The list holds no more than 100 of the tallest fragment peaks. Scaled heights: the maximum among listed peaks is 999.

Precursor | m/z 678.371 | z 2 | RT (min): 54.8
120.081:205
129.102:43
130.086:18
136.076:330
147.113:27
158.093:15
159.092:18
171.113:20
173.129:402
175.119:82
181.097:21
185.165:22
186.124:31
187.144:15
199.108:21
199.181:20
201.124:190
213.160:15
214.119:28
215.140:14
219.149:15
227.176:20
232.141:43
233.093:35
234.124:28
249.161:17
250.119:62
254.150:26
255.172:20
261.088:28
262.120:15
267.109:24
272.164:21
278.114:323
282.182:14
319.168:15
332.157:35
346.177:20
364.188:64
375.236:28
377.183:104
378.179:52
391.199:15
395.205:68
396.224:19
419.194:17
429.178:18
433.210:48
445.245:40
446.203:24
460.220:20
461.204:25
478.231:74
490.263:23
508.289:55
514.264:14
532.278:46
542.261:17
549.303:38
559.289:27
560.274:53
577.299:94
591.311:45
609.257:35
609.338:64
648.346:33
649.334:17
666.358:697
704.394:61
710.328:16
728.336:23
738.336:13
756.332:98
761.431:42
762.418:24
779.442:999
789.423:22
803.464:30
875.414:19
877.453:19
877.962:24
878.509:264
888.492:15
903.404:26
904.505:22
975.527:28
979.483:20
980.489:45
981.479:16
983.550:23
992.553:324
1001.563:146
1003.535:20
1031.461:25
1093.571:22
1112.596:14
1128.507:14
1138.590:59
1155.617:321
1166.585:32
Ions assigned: y_1 +R at 175.119, y_2 +G at 232.141, y_3 +Y at 395.205, y_4 +I at 508.289, y_5 +T at 609.338, y_6 +G at 666.358, y_7 +I at 779.442, y_8 +V at 878.509, y_9 +N at 992.553, y_10 +Y at 1155.617, b_2 +SI at 201.124, b_3 +Y at 364.188, b_4 +N at 478.231, b_5 +V at 577.299, y_1-17 at 158.093, y_3-17 at 378.179, y_6-18 at 648.346, y_6-17 at 649.334, y_7-18 at 761.431, y_7-17 at 762.418, y_9-17 at 975.527, y_10-17 at 1138.590, b_3-18 at 346.177, b_4-18 at 460.220, b_4-17 at 461.204, b_5-18 at 559.289, b_5-17 at 560.274, a_2 at 173.129, a_5 at 549.303, IG internal at 171.113, VI-28 internal at 185.165, NV-28 internal at 186.124, TI-28 internal at 187.144, VI internal at 213.160, NV internal at 214.119, TI internal at 215.140, YN-28 internal at 250.119, YN internal at 278.114, YNV internal at 377.183, IYN internal at 391.199, IYNV internal at 490.263, immonium Y at 136.076
Likeliest peptide: SIYNVIGTIYGR
Confidence: almost certain, 99%
Mods: none
Chemical formula: C62H98N16O18
Matched intensity: 74%
Observed mass: 1354.727 Da
Order not shown by the fragments: S1-I2

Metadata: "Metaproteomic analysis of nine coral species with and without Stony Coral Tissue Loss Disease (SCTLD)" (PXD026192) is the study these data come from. Recorded for this sample: organism: Meandrina meandrites; material: coral nubbin (tissue with skeleton). The peptides result from digestion with trypsin. The mass spectrometer used for acquisition was Orbitrap Fusion Lumos.